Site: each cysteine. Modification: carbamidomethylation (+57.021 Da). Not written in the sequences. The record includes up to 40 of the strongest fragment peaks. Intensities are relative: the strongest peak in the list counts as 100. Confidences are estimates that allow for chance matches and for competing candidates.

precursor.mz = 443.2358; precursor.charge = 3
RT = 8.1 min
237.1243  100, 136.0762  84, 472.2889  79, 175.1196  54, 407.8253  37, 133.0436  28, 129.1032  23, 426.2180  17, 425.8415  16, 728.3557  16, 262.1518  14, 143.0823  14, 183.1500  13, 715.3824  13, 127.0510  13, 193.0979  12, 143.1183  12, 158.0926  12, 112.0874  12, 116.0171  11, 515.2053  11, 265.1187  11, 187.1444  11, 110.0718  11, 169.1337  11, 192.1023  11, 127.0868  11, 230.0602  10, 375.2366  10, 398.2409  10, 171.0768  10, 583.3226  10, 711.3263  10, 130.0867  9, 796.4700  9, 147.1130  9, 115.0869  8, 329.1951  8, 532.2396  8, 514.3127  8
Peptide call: CNTRPVQPISR (99%)
PTMs: only the fixed ones
Explained intensity: 34%
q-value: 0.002
Order not shown by the fragments: C1-R4, P5-V6
Fragment assignments: [(112.0874, "imm R-NH3"), (133.0436, "a1"), (158.0926, "y1-NH3"), (175.1196, "y1"), (262.1518, "y2"), (375.2366, "y3"), (472.2889, "y4"), (515.2053, "b4-NH3"), (583.3226, "y5-NH3"), (711.3263, "b6-NH3"), (728.3557, "b6"), (796.4700, "y7")]

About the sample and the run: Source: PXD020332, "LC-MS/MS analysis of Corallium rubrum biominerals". The sample was taken from Corallium rubrum. Peptides were produced with trypsin as the protease. The peptides were measured on Q Exactive HF.